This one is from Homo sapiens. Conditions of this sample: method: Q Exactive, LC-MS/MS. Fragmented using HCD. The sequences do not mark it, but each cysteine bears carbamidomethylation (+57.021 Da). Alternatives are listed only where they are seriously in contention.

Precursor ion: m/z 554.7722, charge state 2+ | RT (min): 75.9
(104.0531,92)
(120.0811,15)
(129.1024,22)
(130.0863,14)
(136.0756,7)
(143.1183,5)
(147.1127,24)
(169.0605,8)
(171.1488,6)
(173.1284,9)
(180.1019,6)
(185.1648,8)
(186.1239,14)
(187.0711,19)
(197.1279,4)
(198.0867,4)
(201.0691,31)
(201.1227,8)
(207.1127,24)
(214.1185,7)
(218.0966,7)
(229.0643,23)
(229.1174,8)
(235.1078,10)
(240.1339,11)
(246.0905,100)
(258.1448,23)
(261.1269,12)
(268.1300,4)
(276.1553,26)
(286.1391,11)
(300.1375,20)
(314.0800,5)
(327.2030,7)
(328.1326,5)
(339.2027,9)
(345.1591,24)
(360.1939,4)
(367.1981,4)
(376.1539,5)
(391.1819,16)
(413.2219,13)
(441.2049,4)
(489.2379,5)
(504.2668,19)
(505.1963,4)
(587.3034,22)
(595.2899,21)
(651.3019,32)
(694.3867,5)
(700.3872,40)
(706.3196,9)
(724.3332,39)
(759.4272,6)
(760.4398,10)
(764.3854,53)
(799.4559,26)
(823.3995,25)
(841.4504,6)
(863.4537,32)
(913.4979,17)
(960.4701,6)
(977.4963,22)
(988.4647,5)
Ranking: {"MNVLM(ox)LDEK": 0.99}
Molecular formula: C46H81N11O16S2
Bonds covered: 8 of 8
From protein: Glycine amidinotransferase, mitochondrial (GATM, P50440)
Residues: 360-368
Order taken from the database: none
Fragment matches:
(104.0531,92) [immonium M]
(120.0811,15) [?]
(129.1024,22) [y(1)-H2O]
(130.0863,14) [y(1)-NH3]
(136.0756,7) [?]
(143.1183,5) [?]
(147.1127,24) [y(1)]
(169.0605,8) [?]
(171.1488,6) [?]
(173.1284,9) [?]
(180.1019,6) [?]
(185.1648,8) [?]
(186.1239,14) [internal NV-CO]
(187.0711,19) [?]
(197.1279,4) [?]
(198.0867,4) [?]
(201.0691,31) [?]
(201.1227,8) [internal LD-CO]
(207.1127,24) [?]
(214.1185,7) [internal NV]
(218.0966,7) [a(2)]
(229.0643,23) [b(2)-NH3]
(229.1174,8) [internal LD]
(235.1078,10) [?]
(240.1339,11) [?]
(246.0905,100) [b(2)]
(258.1448,23) [y(2)-H2O]
(261.1269,12) [internal LM(ox)]
(268.1300,4) [?]
(276.1553,26) [y(2)]
(286.1391,11) [?]
(300.1375,20) [?]
(314.0800,5) [?]
(327.2030,7) [internal NVL]
(328.1326,5) [b(3)-NH3]
(339.2027,9) [?]
(345.1591,24) [b(3)]
(360.1939,4) [internal VLM(ox)]
(367.1981,4) [?]
(376.1539,5) [internal M(ox)LD]
(391.1819,16) [y(3)]
(413.2219,13) [?]
(441.2049,4) [?]
(489.2379,5) [internal LM(ox)LD]
(504.2668,19) [y(4)]
(505.1963,4) [internal M(ox)LDE]
(587.3034,22) [y(5)-CH4SO]
(595.2899,21) [?]
(651.3019,32) [y(5)]
(694.3867,5) [?]
(700.3872,40) [y(6)-CH4SO]
(706.3196,9) [?]
(724.3332,39) [?]
(759.4272,6) [?]
(760.4398,10) [?]
(764.3854,53) [y(6)]
(799.4559,26) [y(7)-CH4SO]
(823.3995,25) [?]
(841.4504,6) [?]
(863.4537,32) [y(7)]
(913.4979,17) [y(8)-CH4SO]
(960.4701,6) [y(8)-NH3]
(977.4963,22) [y(8)]
(988.4647,5) [?]